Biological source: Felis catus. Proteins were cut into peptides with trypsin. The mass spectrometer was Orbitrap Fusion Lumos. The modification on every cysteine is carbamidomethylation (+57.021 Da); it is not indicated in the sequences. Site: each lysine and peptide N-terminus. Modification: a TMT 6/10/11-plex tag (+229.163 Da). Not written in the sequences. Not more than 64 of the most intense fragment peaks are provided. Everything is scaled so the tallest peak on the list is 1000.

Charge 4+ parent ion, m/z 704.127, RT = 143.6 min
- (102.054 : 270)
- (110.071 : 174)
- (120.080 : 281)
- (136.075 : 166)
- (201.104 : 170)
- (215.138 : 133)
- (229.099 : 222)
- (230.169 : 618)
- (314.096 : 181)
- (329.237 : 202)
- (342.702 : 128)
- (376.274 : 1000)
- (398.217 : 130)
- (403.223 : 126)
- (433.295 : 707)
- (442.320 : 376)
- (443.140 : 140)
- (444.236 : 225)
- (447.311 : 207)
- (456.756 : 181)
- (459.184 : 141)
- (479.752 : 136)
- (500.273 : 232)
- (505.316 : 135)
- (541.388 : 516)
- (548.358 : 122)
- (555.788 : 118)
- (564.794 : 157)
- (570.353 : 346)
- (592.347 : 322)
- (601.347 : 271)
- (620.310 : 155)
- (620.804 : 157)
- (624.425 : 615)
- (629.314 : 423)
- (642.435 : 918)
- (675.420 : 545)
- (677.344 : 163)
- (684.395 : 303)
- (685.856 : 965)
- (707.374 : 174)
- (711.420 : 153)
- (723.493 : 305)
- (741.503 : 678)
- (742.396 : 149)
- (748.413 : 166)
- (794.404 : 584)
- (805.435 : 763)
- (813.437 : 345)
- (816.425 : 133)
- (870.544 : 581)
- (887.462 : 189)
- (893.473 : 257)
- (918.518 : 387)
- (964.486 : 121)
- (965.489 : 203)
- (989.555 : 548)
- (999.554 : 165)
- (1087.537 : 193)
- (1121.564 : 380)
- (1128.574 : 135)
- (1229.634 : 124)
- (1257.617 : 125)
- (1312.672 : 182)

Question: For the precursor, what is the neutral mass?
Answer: By the relation M = (m/z − 1.00728) × 4, M is 2812.479 Da.

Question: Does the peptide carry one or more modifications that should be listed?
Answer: None to report.

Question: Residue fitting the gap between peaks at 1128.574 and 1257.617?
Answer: A gap of 129.043 fits glutamate (E), residue mass 129.043.

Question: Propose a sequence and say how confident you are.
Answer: {"VLVTVEEDDTILEESVENHGK": "99%"}

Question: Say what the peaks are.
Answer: 102.054 is imm. E, 110.071 is imm. H, 215.138 is TI internal, 230.169 is cleaved tag, 329.237 is b1, 342.702 is y4(2+), 376.274 is y1, 398.217 is y5-18(2+), 433.295 is y2, 442.320 is b2, 456.756 is y6(2+), 500.273 is y7(2+), 541.388 is b3, 555.788 is y8-18(2+), 564.794 is y8(2+), 570.353 is y3, 620.310 is y9-18(2+), 620.804 is y9-17(2+), 624.425 is b4-18, 629.314 is y9(2+), 642.435 is b4, 677.344 is y10-17(2+), 684.395 is y4, 685.856 is y10(2+), 723.493 is b5-18, 741.503 is b5, 742.396 is y11(2+), 813.437 is y5, 870.544 is b6, 1128.574 is y8, 1229.634 is b9, 1257.617 is y9, 1312.672 is b10-18

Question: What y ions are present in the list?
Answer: y1, y2, y3, y4, y5, y6, y7, y8, y9, y10 and y11.